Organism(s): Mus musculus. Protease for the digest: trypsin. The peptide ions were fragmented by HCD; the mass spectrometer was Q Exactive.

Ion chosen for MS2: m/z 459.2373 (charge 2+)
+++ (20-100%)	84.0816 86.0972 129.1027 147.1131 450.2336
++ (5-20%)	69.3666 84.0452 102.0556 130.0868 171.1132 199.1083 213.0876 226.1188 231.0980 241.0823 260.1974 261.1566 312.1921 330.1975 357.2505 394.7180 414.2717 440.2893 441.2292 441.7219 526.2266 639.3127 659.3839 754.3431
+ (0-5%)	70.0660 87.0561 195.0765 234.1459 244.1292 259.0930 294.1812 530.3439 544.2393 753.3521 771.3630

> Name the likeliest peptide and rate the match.
EEERLNK
Estimated confidence: very high, 99%
Also possible: none

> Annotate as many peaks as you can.
precursor-H2O++ 450.23 | y1-H2O+ 129.10 | y1+ 147.11 | immonium K-NH3 84.08 | immonium L/I 86.10 | y1-NH3+ 130.09 | a1+ 102.06 | a2+ 231.10 | y5++ 330.20 | b2-H2O+ 241.08 | immonium E-H2O 84.05 | b4-H2O+ 526.23 | y5+ 659.38 | b6-NH3+ 754.34 | y2+ 261.16 | y6++ 394.72 | b5-H2O+ 639.31 | b6-H2O+ 753.35 | b2+ 259.09 | b6+ 771.36 | immonium N 87.06 | y2-NH3+ 244.13 | y4+ 530.34 | b4+ 544.24

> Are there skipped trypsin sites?
Missed cleavage count: 1; located after R4.

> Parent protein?
Very-long-chain (3R)-3-hydroxyacyl-CoA dehydratase 3 (Hacd3, Q8K2C9), residues 124 to 130.